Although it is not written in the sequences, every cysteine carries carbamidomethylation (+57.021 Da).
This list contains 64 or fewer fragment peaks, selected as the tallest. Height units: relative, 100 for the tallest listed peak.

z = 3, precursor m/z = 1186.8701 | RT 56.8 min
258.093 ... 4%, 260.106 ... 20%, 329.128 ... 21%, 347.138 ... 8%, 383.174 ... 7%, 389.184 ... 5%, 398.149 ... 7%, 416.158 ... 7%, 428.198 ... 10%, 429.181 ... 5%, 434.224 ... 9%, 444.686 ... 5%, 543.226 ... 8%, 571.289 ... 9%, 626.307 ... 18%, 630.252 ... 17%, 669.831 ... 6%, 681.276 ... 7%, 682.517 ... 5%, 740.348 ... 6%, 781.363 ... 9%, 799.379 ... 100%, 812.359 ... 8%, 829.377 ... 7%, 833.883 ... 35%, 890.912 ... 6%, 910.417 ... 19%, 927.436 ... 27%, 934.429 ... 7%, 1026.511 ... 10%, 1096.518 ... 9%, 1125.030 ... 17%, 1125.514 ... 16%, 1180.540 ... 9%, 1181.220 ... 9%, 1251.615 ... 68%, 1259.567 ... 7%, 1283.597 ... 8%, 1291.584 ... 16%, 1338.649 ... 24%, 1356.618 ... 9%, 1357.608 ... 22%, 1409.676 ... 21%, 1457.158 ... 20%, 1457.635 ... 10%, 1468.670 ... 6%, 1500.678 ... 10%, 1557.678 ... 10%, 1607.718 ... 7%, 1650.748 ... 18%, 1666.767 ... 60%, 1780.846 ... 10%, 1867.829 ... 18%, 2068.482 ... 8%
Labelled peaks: 258.09 [PC internal] | 260.11 [b2] | 329.13 [b3-H2O] | 347.14 [b3] | 389.18 [SIMG internal] | 416.16 [PCAS internal] | 428.20 [b4-H2O] | 429.18 [b4-NH3] | 434.22 [y4] | 543.23 [b5-NH3] | 571.29 [y5] | 626.31 [y11^2] | 630.25 [b6-NH3] | 669.83 [y12^2] | 781.36 [y7-H2O] | 799.38 [y7] | 829.38 [b8-H2O] | 833.88 [y15^2] | 890.91 [y16^2] | 910.42 [y8-NH3] | 927.44 [y8] | 934.43 [y17^2] | 1026.51 [y9] | 1096.52 [y20^2] | 1125.03 [y21^2] | 1180.54 [y22-NH3^2] | 1251.62 [y11] | 1338.65 [y12] | 1356.62 [y25^2] | 1409.68 [y13] | 1666.77 [y15] | 1780.85 [y16] | 1867.83 [y17]
Candidate peptides:
- QMSVNSSIMGM[Oxidation]QGPNLSNPCASPQVQPMHSEAK	0.50
- QMSVNSSIM[Oxidation]GMQGPNLSNPCASPQVQPMHSEAK	0.50
Positional isomers that this scan does not fully resolve.
Protein match: Cyclic AMP-responsive element-binding protein 5 (CREB5, Q02930)
Residues: 201-233

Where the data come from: Source organism: Homo sapiens. Sample conditions: strain: U2OS; treatment: untreated; time: 0 h; extract: His10-SUMO-2 conjugate purification (denaturing). Digest: trypsin. The experiment used HCD for fragmentation.